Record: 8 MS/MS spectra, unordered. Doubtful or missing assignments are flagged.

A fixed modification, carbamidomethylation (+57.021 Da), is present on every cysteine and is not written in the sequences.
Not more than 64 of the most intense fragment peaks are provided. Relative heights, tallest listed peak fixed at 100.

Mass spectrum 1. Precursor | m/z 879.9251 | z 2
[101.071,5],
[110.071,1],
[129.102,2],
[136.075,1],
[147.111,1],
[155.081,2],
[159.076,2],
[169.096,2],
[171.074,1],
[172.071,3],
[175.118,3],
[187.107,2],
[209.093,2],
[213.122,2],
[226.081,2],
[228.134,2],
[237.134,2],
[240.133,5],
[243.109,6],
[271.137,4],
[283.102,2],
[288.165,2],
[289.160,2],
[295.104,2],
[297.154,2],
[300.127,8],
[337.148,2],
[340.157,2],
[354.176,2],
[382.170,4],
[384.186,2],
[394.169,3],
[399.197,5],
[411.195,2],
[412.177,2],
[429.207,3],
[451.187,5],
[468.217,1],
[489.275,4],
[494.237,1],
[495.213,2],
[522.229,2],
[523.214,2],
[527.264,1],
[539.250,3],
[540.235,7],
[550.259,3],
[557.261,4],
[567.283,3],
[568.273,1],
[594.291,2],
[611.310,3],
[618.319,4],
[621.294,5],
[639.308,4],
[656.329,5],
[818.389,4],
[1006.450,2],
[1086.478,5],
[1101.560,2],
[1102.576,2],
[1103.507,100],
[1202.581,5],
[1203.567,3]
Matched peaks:
175.118,y1
289.160,y2
489.275,y4
618.319,y5
818.389,y7
1006.450,y9
1103.507,y10
1202.581,y11
159.076,b2
429.207,b5
557.261,b6
656.329,b7
495.213,y9-NH3²⁺
1086.478,y10-NH3
240.133,b3-H2O
297.154,b4-H2O
411.195,b5-H2O
412.177,b5-NH3
539.250,b6-H2O
540.235,b6-NH3
639.308,b7-NH3
155.081,PG internal
169.096,SV-H2O internal
172.071,GN internal
187.107,SV internal
228.134,QV internal
243.109,NQ internal
271.137,VGN internal
300.127,GNQ internal
399.197,VGNQ internal
101.071,immonium Q
Top candidate: ASVGNQVPGMAEESINR
Match probability: 99%
Next best: none found
Chemical formula: C71H119N23O27S
Share of listed intensity explained: 74%

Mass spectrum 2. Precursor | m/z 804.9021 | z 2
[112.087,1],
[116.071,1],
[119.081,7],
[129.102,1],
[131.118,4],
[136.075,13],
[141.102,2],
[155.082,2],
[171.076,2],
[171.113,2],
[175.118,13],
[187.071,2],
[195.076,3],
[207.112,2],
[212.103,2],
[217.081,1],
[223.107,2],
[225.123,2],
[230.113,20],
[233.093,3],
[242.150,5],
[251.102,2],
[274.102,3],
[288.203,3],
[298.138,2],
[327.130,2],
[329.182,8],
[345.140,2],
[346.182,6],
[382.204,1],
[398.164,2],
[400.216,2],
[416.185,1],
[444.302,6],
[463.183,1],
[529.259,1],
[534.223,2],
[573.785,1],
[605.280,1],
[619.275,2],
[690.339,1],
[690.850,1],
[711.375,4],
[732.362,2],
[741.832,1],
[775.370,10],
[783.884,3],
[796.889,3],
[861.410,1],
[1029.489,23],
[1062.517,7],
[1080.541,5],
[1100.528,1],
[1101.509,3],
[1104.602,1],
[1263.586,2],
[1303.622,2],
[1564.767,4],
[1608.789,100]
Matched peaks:
175.118,y1
444.302,y3
1080.541,y9
690.339,y12²⁺
230.113,b2
329.182,b3
400.216,b4
529.259,b5
1062.517,y9-H2O
1263.586,y11-NH3
212.103,b2-H2O
382.204,b4-H2O
1608.789,precursor
112.087,immonium R-NH3
136.075,immonium Y
Top candidate: TQVAEYATEGDLRR
Match probability: 90%
Next best: none found
Chemical formula: C67H109N21O25
Share of listed intensity explained: 59%

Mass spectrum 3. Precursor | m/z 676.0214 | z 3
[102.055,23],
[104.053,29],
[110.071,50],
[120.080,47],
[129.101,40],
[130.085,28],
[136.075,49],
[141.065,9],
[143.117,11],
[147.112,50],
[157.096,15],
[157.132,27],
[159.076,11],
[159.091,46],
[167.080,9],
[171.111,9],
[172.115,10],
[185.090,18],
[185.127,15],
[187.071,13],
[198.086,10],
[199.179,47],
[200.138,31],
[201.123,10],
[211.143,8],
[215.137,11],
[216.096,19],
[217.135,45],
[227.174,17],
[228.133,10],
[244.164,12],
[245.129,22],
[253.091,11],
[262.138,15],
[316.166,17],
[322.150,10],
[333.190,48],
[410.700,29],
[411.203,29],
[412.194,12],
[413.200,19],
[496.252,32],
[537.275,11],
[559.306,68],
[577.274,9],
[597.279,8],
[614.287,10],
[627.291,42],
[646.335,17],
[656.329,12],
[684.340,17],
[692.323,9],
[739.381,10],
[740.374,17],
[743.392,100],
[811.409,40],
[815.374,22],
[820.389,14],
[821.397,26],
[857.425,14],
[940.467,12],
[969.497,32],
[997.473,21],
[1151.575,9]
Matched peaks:
147.112,y1
262.138,y2
559.306,y5
646.335,y6
743.392,y7
857.425,y8
227.174,b2
969.497,b8
940.467,b17²⁺
129.101,y1-H2O
130.085,y1-NH3
199.179,a2
413.200,PSLD internal
102.055,immonium E
110.071,immonium H
120.080,immonium F
Top candidate: IITLHDFEVTNPSPSLDK
Match probability: 90%
Next best: none found
Chemical formula: C91H144N22O30
Share of listed intensity explained: 39%

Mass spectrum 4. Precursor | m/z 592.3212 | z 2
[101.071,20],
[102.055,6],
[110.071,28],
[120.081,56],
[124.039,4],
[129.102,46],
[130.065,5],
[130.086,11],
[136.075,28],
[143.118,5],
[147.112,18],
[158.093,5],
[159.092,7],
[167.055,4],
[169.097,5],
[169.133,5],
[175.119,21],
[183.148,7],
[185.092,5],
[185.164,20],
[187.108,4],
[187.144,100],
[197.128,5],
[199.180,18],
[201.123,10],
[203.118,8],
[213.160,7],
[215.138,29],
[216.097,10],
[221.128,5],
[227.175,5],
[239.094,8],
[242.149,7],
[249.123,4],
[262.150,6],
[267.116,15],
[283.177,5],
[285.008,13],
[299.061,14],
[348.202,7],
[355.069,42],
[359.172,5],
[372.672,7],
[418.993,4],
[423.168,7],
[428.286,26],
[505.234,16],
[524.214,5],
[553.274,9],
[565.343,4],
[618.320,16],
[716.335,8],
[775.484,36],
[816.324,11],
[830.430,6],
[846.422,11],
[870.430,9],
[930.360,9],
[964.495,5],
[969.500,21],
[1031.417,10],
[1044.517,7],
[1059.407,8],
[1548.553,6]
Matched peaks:
870.430,y8
969.500,y9
215.138,b2
197.128,b2-H2O
187.144,a2
102.055,immonium E
120.081,immonium F
136.075,immonium Y
Top candidate: TIVGGGLEYKF
Match probability: 60%
Next best: something unlisted (prob. 40%)

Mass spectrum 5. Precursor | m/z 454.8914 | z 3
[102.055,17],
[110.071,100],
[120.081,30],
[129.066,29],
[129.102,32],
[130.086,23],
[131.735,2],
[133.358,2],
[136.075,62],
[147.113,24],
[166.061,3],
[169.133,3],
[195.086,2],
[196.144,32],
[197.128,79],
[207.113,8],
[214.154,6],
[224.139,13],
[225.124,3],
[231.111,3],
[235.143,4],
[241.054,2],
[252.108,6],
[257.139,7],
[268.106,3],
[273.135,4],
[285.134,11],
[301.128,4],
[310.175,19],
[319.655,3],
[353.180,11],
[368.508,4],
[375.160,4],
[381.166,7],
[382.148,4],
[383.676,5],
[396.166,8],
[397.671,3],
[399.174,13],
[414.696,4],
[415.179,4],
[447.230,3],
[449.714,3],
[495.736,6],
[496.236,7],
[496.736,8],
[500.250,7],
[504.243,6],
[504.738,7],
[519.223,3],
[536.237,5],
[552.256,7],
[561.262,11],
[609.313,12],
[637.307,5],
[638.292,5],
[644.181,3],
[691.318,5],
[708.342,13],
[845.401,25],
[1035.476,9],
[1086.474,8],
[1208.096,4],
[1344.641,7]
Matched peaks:
147.113,y1
310.175,y2
447.230,y3
708.342,y5
845.401,y6
496.736,y7²⁺
561.262,y8²⁺
129.102,y1-H2O
130.086,y1-NH3
691.318,y5-NH3
414.696,y6-NH3²⁺
552.256,y8-H2O²⁺
224.139,b2-H2O
225.124,b2-NH3
353.180,b3-H2O
500.250,b4-H2O
637.307,b5-H2O
638.292,b5-NH3
319.655,b5-NH3²⁺
449.714,b7-H2O²⁺
1035.476,b8-H2O
214.154,a2
252.108,NH internal
257.139,FH-CO internal
273.135,HY-CO internal
285.134,FH internal
301.128,HY internal
399.174,HFN internal
536.237,HFNH internal
102.055,immonium E
110.071,immonium H
120.081,immonium F
136.075,immonium Y
Top candidate: QIEFHFNHYK
Match probability: 99%
Next best: none found
Chemical formula: C65H87N17O16
Share of listed intensity explained: 65%

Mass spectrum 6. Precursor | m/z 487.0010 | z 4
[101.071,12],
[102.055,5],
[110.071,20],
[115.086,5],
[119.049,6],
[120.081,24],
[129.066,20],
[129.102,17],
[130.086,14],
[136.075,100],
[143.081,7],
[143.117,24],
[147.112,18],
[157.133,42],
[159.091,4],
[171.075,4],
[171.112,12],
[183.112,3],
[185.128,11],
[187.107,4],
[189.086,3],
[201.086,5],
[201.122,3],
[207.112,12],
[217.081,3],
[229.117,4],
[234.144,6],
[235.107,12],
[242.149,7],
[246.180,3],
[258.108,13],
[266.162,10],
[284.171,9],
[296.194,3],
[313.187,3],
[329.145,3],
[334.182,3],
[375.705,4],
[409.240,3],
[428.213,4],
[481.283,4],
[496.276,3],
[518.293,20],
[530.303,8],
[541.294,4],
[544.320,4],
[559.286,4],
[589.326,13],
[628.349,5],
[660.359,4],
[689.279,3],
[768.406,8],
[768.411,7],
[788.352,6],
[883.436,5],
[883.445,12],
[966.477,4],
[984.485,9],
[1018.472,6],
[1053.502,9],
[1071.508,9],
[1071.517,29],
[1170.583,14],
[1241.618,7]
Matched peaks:
147.112,y1
284.171,y2
530.303,y4
334.182,y5²⁺
768.411,y6
883.445,y7
984.485,y8
1071.517,y9
1170.583,y10
1241.618,y11
185.128,b2
242.149,b3
313.187,b4
541.294,b6
129.102,y1-H2O
130.086,y1-NH3
266.162,y2-H2O
375.705,y6-H2O²⁺
966.477,y8-H2O
1053.502,y9-H2O
157.133,a2
101.071,GA-CO internal
129.066,GA internal
143.117,LG-CO internal
171.075,ST-H2O internal
171.112,LG internal
187.107,VS internal
189.086,ST internal
201.086,AE internal
201.122,EV-CO internal
207.112,YA-CO internal
217.081,TD internal
229.117,EV internal
235.107,YA internal
258.108,GAE internal
102.055,immonium E
110.071,immonium H
120.081,immonium F
136.075,immonium Y
Top candidate: ALGAEVYAVSTDTHFVHK
Match probability: 99%
Next best: none found
Chemical formula: C88H133N23O27
Share of listed intensity explained: 79%

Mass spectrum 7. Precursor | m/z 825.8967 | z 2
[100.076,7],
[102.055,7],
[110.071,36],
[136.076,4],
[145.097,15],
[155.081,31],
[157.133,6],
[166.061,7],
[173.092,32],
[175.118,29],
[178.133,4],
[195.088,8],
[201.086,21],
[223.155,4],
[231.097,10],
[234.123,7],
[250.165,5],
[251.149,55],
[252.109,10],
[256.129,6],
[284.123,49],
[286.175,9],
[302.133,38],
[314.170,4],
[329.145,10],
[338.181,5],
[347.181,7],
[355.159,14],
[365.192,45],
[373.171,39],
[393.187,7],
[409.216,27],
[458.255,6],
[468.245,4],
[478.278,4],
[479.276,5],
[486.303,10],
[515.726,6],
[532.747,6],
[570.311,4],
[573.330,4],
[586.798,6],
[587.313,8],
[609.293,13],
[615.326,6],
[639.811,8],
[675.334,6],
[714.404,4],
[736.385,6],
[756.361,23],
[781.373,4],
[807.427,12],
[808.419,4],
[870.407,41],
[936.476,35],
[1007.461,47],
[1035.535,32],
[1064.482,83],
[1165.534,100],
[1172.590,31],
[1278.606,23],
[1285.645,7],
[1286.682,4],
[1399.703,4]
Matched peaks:
175.118,y1
338.181,y2
409.216,y3
609.293,y5
756.361,y6
870.407,y7
1007.461,y8
1064.482,y9
532.747,y9²⁺
1165.534,y10
1278.606,y11
639.811,y11²⁺
675.334,y12²⁺
173.092,b2
302.133,b3
373.171,b4
781.373,b8
155.081,b2-H2O
284.123,b3-H2O
355.159,b4-H2O
468.245,b5-H2O
145.097,a2
195.088,GH internal
201.086,EA internal
231.097,TE internal
252.109,HN internal
286.175,ALT internal
314.170,EAL internal
102.055,immonium E
110.071,immonium H
136.076,immonium Y
Top candidate: ATEALTGHNFAEAYR
Match probability: 99%
Next best: none found
Chemical formula: C72H107N21O24
Share of listed intensity explained: 67%

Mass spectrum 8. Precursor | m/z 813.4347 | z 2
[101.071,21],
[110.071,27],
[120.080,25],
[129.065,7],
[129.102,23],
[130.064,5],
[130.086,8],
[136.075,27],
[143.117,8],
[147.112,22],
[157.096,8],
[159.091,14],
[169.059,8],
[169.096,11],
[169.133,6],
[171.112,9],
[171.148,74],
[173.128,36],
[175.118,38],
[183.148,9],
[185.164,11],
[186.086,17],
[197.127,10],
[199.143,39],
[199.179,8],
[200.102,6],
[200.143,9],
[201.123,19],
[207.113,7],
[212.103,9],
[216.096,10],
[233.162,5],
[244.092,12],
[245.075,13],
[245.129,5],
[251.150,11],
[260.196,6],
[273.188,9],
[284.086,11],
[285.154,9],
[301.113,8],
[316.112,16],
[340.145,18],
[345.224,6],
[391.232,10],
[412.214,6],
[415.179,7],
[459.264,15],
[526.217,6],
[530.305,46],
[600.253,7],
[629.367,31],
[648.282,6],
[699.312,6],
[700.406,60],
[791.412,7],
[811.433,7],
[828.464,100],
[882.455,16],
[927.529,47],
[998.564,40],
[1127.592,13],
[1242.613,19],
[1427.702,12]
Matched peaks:
175.118,y1
345.224,y3
459.264,y4
530.305,y5
629.367,y6
700.406,y7
828.464,y8
927.529,y9
998.564,y10
1427.702,y14
199.143,b2
811.433,y8-NH3
171.148,a2
129.102,VG-CO internal
143.117,AV-CO internal
157.096,VG internal
171.112,AV internal
186.086,GQ internal
200.102,QA internal
216.096,QD-CO internal
244.092,QD internal
245.075,DE internal
285.154,VGQ internal
301.113,GQD internal
316.112,DEA internal
415.179,DEAV internal
101.071,immonium Q
Top candidate: VVGQDEAVQAVANAVR
Match probability: 99%
Next best: none found
Chemical formula: C68H116N22O24
Share of listed intensity explained: 61%

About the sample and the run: The peptides result from digestion with trypsin. Mass spectrometer used: Q Exactive. Processing: isotope clusters collapsed and converted to charge 1; other peaks left as measured.